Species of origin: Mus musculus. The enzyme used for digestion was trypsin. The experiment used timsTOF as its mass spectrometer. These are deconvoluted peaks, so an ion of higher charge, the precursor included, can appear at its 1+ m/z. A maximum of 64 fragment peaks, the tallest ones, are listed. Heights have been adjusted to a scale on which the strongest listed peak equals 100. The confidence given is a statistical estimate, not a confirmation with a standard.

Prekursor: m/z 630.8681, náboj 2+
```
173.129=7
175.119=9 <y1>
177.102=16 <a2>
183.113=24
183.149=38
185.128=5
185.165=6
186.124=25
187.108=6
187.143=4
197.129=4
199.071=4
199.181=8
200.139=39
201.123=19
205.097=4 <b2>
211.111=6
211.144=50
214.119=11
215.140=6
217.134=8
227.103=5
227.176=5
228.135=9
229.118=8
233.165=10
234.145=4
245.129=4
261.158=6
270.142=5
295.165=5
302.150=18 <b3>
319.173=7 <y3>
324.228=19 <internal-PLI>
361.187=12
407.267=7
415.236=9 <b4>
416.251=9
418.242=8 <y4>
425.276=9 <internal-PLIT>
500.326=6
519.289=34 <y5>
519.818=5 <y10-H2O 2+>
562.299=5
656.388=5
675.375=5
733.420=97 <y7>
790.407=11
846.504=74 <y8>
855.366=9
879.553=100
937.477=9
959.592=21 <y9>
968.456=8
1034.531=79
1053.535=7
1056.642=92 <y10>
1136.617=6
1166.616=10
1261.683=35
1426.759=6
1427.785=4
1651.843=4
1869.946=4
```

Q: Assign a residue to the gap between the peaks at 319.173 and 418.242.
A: It works out to 99.069, which fits valine (V) (residue mass 99.068).

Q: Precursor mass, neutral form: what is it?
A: Result 1259.722 Da; calc: (m/z − 1.00728) × 2.

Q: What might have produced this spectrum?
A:
1. GFPLITITVSGR (0.99)